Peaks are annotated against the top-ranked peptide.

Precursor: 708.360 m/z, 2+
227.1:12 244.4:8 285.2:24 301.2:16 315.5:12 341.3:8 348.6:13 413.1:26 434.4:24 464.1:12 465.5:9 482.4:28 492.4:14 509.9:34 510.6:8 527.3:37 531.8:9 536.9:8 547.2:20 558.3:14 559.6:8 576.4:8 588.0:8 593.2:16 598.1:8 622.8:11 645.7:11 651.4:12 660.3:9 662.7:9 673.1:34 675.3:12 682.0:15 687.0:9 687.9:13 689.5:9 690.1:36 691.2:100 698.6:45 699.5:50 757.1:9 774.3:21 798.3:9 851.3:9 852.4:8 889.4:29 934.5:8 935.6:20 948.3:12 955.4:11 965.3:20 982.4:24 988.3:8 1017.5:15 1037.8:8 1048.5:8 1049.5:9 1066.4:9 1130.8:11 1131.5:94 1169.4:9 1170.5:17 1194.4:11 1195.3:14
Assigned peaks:
1131.5	y10
699.5	precursor-18^2
527.3	b5
889.4	y8
285.2	b3
982.4	b9
774.3	y7
547.2	y5
1017.5	y9
651.4	y12^2
622.8	y11^2
1066.4	b10-17
660.3	y6
851.3	b8-18
Proposed sequence: NGLNQDNILTEGK 99%
PTMs: none
Molecular formula: C58H98N18O23
Calculated mass: 1414.7052 Da
Bond coverage: 9 of 12
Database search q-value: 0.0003
Species: Anaerotignum neopropionicum
Measured neutral mass: 1414.705 Da
Order taken from the database: T10-K13

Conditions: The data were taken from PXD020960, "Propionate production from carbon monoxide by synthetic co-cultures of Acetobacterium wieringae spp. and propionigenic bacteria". Organisms in this study: Acetobacterium wieringae and Anaerotignum neopropionicum DSM 3847. Sample details: strain: Acetobacterium wieringae strain JM + Anaerotignum neopropionicum DSM 3847; material: cell pellet; treatment: carbon monoxide with 20 mM acetate; medium: basal medium with 1 mM formate, 0.1 g/L yeast extract, 20 mM acetate, CO/N2/CO2 (50:30:20) headspace; time: day 4; extract: SDS lysate, in-gel trypsin digest; fraction: gel slice 1. The sample was digested using trypsin. How were the spectra acquired? On LTQ Orbitrap, using CID. MS2 resolution: low (0.5 m/z tolerance).